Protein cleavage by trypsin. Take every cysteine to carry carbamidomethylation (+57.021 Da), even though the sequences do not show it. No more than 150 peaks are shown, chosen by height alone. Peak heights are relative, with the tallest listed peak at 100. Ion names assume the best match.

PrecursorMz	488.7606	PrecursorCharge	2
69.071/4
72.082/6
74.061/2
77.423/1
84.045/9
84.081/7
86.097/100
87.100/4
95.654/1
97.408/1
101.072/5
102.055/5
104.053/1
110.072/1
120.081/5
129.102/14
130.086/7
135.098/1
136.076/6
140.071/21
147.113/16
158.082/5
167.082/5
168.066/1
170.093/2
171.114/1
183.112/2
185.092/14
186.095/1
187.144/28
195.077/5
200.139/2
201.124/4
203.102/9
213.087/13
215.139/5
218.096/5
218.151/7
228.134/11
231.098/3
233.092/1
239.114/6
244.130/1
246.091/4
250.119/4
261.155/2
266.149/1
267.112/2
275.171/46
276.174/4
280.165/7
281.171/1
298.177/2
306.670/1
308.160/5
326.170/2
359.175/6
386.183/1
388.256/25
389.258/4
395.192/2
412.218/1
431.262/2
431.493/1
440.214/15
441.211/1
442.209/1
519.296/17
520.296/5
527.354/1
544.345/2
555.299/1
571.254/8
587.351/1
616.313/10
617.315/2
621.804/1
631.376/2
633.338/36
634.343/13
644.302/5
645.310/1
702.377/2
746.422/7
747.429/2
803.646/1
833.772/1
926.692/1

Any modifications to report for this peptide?
None to report.

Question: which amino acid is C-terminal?
Residue: lysine (K).

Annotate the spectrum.
147.113 y1 | 218.151 y2 | 275.171 y3 | 388.256 y4 | 519.296 y5 | 633.338 y6 | 746.422 y7 | 231.098 b2 | 129.102 y1-H2O | 130.086 y1-NH3 | 200.139 y2-H2O | 201.124 y2-NH3 | 616.313 y6-NH3 | 213.087 b2-H2O | 326.170 b3-H2O | 440.214 b4-H2O | 571.254 b5-H2O | 102.055 a1 | 203.102 a2 | 171.114 IG internal | 187.144 TI-CO internal | 215.139 TI internal | 218.096 NM-CO internal | 228.134 IN internal | 246.091 NM internal | 359.175 INM internal | 74.061 immonium T | 84.045 immonium E-H2O | 84.081 immonium K-NH3 | 86.097 immonium L/I | 104.053 immonium M | 87.100 immonium L/I M+1 | 276.174 y3 M+1 | 389.258 y4 M+1 | 520.296 y5 M+1 | 617.315 y6-NH3 M+1 | 634.343 y6 M+1 | 747.429 y7 M+1

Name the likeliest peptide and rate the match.
ETINMIGAK (99%)